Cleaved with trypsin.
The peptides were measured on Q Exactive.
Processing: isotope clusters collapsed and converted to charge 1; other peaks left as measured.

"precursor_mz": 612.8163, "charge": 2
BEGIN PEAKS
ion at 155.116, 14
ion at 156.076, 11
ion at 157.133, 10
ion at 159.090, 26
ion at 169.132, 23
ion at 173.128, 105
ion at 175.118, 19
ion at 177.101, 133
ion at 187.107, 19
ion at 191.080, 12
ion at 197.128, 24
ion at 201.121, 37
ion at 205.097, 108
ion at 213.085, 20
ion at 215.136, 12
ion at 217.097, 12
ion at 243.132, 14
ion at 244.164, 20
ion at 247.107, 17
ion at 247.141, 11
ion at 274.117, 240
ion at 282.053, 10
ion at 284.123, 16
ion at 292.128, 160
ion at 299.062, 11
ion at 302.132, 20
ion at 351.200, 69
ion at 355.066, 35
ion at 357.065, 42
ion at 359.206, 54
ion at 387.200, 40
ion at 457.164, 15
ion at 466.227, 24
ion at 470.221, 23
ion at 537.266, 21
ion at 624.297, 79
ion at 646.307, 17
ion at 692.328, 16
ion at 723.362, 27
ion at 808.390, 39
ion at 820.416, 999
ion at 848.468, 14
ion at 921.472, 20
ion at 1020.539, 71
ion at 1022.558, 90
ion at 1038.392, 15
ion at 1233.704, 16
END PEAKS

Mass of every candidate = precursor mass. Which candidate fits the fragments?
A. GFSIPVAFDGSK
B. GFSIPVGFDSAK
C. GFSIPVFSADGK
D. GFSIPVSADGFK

D, peptide GFSIPVSADGFK.

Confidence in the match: 0.99
Fragment assignments: 169.132 = internal PV-CO, 173.128 = internal SI-CO, 177.101 = a2, 187.107 = internal VS, 197.128 = internal PV, 201.121 = internal SI, 205.097 = b2, 274.117 = b3-H2O, 292.128 = b3, 351.200 = y3, 387.200 = b4-H2O, 466.227 = y4, 470.221 = internal PVSAD, 537.266 = y5, 624.297 = y6, 723.362 = y7, 820.416 = y8, 1020.539 = y10